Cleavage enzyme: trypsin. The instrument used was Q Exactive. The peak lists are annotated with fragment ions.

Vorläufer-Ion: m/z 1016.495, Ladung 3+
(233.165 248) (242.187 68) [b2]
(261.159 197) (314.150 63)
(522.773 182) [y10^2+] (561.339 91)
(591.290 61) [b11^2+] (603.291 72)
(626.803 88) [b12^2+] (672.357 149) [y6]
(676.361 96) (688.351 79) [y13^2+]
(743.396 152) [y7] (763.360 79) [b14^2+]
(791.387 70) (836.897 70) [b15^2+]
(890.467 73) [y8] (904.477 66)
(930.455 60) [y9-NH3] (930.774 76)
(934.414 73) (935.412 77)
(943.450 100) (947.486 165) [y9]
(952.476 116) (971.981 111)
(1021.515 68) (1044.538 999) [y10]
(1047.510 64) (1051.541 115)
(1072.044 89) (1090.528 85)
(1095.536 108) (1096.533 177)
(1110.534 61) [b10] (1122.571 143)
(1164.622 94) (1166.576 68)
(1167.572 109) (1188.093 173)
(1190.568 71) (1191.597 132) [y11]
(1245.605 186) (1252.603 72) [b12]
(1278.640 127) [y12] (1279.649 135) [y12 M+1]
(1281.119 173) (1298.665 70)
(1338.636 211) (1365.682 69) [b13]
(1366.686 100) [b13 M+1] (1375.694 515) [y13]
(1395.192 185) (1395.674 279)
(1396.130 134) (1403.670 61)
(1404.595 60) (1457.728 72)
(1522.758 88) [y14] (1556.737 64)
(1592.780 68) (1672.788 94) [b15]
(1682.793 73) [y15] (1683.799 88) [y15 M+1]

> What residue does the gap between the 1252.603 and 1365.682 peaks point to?
The gap equals 113.079 and corresponds to leucine or isoleucine (L/I), which has a residue mass of 113.084.

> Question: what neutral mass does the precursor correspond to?
3046.463 Da, from (m/z − 1.00728) × 3.

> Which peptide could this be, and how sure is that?
LKDMDVDGVHAALC[Carbamidomethyl]FPSFPGFAGGVFHR
Estimated confidence: secure